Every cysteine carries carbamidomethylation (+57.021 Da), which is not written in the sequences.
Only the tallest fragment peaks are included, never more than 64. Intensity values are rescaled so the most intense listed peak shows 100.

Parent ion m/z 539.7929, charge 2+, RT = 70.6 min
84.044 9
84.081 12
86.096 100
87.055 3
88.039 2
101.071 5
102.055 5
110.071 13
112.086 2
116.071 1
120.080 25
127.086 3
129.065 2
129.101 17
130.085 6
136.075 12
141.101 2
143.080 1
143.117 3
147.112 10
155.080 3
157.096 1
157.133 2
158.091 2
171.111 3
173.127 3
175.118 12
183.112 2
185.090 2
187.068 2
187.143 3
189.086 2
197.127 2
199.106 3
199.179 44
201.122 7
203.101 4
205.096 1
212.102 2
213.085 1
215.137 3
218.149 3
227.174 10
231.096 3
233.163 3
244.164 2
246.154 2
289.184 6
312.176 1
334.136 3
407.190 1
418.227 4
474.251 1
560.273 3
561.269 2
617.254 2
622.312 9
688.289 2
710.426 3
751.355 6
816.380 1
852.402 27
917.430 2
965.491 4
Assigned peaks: [(147.112, "y1+ +K"), (218.149, "y2+ +A"), (289.184, "y3+ +A"), (418.227, "y4+ +E"), (622.312, "y6+ +GF"), (751.355, "y7+ +E"), (852.402, "y8+ +T"), (965.491, "y9+ +I"), (227.174, "b2+ +II"), (129.101, "y1-H2O+"), (130.085, "y1-NH3+"), (201.122, "y2-NH3+"), (199.179, "a2+"), (143.080, "AA internal"), (187.068, "EG internal"), (187.143, "IT-CO internal"), (197.127, "IT-H2O internal"), (203.101, "TE-CO internal"), (205.096, "GF internal"), (213.085, "TE-H2O internal"), (215.137, "IT internal"), (231.096, "TE internal"), (334.136, "EGF internal"), (84.044, "imm. E-H2O"), (84.081, "imm. K-NH3"), (86.096, "imm. L/I"), (102.055, "imm. E"), (120.080, "imm. F")]
Proposed peptide: IITEGFEAAK [0.99]
Monoisotopic mass: 1077.5706 Da; Error: +0.6 ppm; Share of listed intensity explained: 74%; Protein: T-complex protein 1 subunit zeta (Cct6a, P80317); Measured neutral mass: 1077.571 Da

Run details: The biological material was derived from Mus musculus. Sample details: treatment: proximity labeling with Lamp1 bait. Digested with trypsin. For these measurements the instrument was Q Exactive and fragmentation was done by HCD.